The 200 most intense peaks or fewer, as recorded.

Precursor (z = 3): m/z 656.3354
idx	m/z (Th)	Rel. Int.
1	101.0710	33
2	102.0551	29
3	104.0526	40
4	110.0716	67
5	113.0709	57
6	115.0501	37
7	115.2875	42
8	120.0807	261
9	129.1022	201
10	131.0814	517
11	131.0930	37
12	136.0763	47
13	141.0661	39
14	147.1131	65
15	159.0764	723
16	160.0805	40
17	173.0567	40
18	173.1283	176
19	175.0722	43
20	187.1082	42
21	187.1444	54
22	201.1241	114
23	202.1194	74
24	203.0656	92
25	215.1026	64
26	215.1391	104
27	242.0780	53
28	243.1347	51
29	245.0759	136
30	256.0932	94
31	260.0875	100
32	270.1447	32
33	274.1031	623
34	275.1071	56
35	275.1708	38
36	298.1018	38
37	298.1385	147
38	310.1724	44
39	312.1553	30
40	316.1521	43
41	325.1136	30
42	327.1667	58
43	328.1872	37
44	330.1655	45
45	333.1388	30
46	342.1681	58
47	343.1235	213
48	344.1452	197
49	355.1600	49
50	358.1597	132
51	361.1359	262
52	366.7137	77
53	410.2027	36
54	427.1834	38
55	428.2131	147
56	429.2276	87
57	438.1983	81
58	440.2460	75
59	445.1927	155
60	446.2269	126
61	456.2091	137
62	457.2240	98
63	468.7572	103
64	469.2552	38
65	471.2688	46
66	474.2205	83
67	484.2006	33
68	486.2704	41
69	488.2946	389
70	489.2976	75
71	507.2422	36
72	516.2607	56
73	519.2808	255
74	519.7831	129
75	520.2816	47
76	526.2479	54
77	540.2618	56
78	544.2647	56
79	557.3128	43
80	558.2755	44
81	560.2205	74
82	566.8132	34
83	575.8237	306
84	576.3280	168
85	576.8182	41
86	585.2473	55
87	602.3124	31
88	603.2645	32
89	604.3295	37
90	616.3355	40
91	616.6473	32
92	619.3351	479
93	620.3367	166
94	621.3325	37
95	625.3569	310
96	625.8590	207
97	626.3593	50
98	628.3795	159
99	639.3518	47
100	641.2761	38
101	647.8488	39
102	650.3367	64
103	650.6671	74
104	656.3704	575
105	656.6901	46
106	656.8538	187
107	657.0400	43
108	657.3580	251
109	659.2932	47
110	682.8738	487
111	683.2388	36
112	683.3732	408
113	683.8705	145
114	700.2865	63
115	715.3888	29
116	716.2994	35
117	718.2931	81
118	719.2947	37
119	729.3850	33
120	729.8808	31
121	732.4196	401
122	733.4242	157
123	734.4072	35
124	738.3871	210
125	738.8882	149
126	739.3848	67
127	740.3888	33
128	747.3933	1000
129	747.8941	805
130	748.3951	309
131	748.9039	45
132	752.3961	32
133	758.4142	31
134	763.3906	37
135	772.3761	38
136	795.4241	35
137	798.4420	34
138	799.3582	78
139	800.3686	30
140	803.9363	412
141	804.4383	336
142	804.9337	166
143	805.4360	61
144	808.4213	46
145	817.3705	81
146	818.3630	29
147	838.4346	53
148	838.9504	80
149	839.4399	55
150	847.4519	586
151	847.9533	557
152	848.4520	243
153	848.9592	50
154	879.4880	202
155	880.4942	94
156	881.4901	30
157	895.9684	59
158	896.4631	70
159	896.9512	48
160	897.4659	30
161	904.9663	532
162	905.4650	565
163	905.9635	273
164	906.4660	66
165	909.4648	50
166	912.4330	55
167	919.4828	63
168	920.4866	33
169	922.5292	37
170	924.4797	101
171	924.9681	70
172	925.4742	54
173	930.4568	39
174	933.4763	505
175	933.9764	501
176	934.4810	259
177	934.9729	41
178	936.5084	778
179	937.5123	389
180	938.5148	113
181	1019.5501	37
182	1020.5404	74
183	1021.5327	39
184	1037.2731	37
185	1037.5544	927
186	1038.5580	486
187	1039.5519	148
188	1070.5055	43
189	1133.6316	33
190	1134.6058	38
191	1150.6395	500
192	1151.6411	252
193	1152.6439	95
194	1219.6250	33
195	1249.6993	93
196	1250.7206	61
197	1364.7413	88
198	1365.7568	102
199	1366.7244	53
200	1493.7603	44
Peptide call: TGDSLEDVLTGFLMGRQK (prob. 99%)
Modified residues: none; Calculated monoisotopic mass: 1965.9830 Da; Cleavages seen: 16 of 17; Protein match: DUF58 domain-containing protein (Amuc_2120, B2UPQ1); Measured neutral mass: 1965.984 Da; Order not fixed by the main ion series: G15-R16
Fragment assignments: 101.07 [Imm-Q], 102.06 [Imm-E], 104.05 [Imm-M], 120.08 [Imm-F], 129.10 [y1-H2O], 131.08 [a2], 141.07 [b2-H2O], 147.11 [y1], 159.08 [b2], 160.08 [b2 isotope], 173.06 [GD internal], 173.13 [SL-CO internal], 175.07 [DS-CO internal], 187.11 [DV-CO internal], 187.14 [LT-CO internal], 201.12 [SL internal], 203.07 [DS internal], 215.10 [DV internal], 215.14 [LT internal], 242.08 [GDS-H2O internal], 243.13 [LE internal], 245.08 [ED internal], 256.09 [b3-H2O], 260.09 [GDS internal], 274.10 [b3], 275.11 [b3 isotope], 275.17 [y2], 298.14 [DSL-H2O internal], 310.17 [y5^2+], 312.16 [SLE-H2O internal], 316.15 [DSL internal], 328.19 [DVL internal], 330.17 [SLE internal], 333.14 [a4], 343.12 [b4-H2O], 344.15 [EDV internal], 358.16 [LED internal], 361.14 [b4], 366.71 [y6^2+], 440.25 [y7^2+], 445.19 [DSLE internal], 446.23 [a5], 456.21 [b5-H2O], 468.76 [y8^2+], 469.26 [y8^2+ isotope], 471.27 [y4-NH3], 474.22 [b5], 488.29 [y4], 489.30 [y4 isotope], 519.28 [y9^2+], 519.78 [y9^2+ isotope], 520.28 [y9^2+ 2nd isotope], 566.81 [y10-H2O^2+], 575.82 [y10^2+], 576.33 [y10^2+ isotope], 585.25 [b6-H2O], 602.31 [y5-NH3], 603.26 [b6], 619.34 [y5], 620.34 [y5 isotope], 625.36 [y11^2+], 625.86 [y11^2+ isotope], 626.36 [y11^2+ 2nd isotope], 650.34 [precursor-H2O^3+], 650.67 [precursor-H2O^3+ isotope], 682.87 [y12^2+], 683.37 [y12^2+ isotope], 683.87 [y12^2+ 2nd isotope], 700.29 [b7-H2O], 715.39 [y6-NH3], 718.29 [b7], 719.29 [b7 isotope], 732.42 [y6], 733.42 [y6 isotope], 738.39 [y13-H2O^2+], 738.89 [y13-H2O^2+ isotope], 739.38 [y13-H2O^2+ 2nd isotope], 747.39 [y13^2+], 747.89 [y13^2+ isotope], 748.40 [y13^2+ 2nd isotope], 795.42 [y14-NH3^2+], 803.94 [y14^2+], 804.44 [y14^2+ isotope], 804.93 [y14^2+ 2nd isotope], 805.44 [y14^2+ 3rd isotope], 847.45 [y15^2+], 847.95 [y15^2+ isotope], 848.45 [y15^2+ 2nd isotope], 848.96 [y15^2+ 3rd isotope], 879.49 [y7], 880.49 [y7 isotope], 881.49 [y7 2nd isotope], 895.97 [y16-H2O^2+], 896.46 [y16-H2O^2+ isotope], 904.97 [y16^2+], 905.47 [y16^2+ isotope], 905.96 [y16^2+ 2nd isotope], 906.47 [y16^2+ 3rd isotope], 912.43 [b9-H2O], 919.48 [y8-NH3], 920.49 [y8-NH3 isotope], 924.48 [y17-H2O^2+], 924.97 [y17-NH3^2+], 925.47 [y17-NH3^2+ isotope], 933.48 [y17^2+], 933.98 [y17^2+ isotope], 934.48 [y17^2+ 2nd isotope], 936.51 [y8], 937.51 [y8 isotope], 938.51 [y8 2nd isotope], 1019.55 [y9-H2O], 1020.54 [y9-NH3], 1037.55 [y9], 1038.56 [y9 isotope], 1070.51 [b11-H2O], 1150.64 [y10], 1151.64 [y10 isotope], 1152.64 [y10 2nd isotope], 1249.70 [y11], 1364.74 [y12]

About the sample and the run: The origin of the sample is Akkermansia muciniphila ATCC BAA-835. Experimental condition: strain: MucT (ATCC BAA-835); material: cells; medium: basal medium; treatment: vehicle control; time: 12 h. The digesting enzyme was trypsin. The measurements used Orbitrap Exploris 480 as the mass spectrometer and HCD for fragmentation.